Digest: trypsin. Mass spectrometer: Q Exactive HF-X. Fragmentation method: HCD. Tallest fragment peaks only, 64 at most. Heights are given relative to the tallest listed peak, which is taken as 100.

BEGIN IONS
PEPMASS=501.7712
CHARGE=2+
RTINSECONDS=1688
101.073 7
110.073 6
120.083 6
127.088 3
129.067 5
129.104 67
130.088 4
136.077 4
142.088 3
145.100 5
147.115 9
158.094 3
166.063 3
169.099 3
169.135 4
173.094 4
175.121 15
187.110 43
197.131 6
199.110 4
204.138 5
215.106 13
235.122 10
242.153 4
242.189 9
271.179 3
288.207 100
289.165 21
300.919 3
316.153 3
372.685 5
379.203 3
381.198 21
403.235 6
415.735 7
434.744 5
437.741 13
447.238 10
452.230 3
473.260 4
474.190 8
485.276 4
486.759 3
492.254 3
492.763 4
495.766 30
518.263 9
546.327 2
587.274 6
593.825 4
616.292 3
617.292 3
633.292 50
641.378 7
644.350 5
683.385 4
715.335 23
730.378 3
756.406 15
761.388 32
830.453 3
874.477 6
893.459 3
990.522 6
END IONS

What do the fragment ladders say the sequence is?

Precursor m/z 501.7712, charge 2+, neutral mass 1001.528 Da.

The y-ion series, read from the C-terminus, with a start of 19.018 (water plus a proton):
y1 175.121: +156.103 = R
y2 288.207: +113.086 = L/I
y3 403.235: +115.028 = D
y4 518.263: +115.028 = D
y5 633.292: +115.029 = D
y6 761.388: +128.096 = K
y7 874.477: +113.089 = L/I
How far from the last y ion to MH+? 128.06 = possibly Q, or A + G (order not shown)

Start at 1.007 (a proton) and follow the b series from the N-terminus:
b? 129.067: +128.060 = possibly Q, or A + G (order not shown)
b? 242.153: +113.086 = L/I
b? 485.276: +243.123 = possibly D + K, or R + S (order not shown)
b? 715.335: +230.059 = tentatively D + D
Remaining mass between the last b ion and MH+ - H2O: 269.19 = possibly L/I + R (order not shown)

The steps fix [gap 128.060]LKDDDLR, where a mass stands for residues that they leave open. Read L as L or I.

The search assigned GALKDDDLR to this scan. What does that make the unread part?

GA weighs 128.059, for the gap of 128.060.
Peptide mass: 1001.514 Da (calculated).

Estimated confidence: very high
Peaks accounted for: a2 101.073, b2 129.067, y1-NH3 158.094, y1 175.121, b3 242.153, int. LK 242.189, y2-NH3 271.179, y2 288.207, y6-NH3^2+ 372.685, y6^2+ 381.198, y3 403.235, y7^2+ 437.741, y8^2+ 473.260, int. KDDD 474.190, b5 485.276, prec-H2O^2+ 492.763, y4 518.263, y5 633.292, b7 715.335, y6 761.388, y7 874.477